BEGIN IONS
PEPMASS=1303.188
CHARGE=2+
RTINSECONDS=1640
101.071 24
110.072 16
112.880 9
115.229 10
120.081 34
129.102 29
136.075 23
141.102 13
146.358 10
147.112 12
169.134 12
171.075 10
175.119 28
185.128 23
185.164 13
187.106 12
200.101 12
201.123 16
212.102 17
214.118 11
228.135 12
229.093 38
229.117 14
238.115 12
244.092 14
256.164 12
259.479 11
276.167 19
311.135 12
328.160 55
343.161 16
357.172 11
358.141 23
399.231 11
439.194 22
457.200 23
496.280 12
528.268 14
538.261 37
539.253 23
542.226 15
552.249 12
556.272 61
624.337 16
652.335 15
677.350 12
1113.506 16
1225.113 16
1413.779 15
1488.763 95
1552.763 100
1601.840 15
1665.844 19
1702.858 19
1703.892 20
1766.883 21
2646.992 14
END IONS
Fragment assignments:
101.07 imm Q
136.08 imm Y
175.12 y1
201.12 a2
229.12 b2
276.17 y2
328.16 int(VNN)
343.16 b3
439.19 b4-18
457.20 b4
538.26 b5-18
539.25 b5-17
556.27 b5
652.34 b6-17
1113.51 y9
1488.76 y13-64
1552.76 y13
1601.84 y14-64
1665.84 y14
1766.88 y15
Shortlist:
1. EVNNVLGLTLPQTLEAYDVM(ox)LTR (confidence 90%)
Mods: oxidation on M20; Calculated monoisotopic mass: 2604.3469 Da; Backbone bonds with an ion: 10 of 22; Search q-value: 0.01; Precursor neutral mass: 2604.361 Da; Order taken from the database: E1-V2, L6-L8, P11-L14, E15-L21

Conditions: Proteins were subjected to digestion with trypsin. The mass spectrometer used was Q Exactive HF, with HCD as the fragmentation method.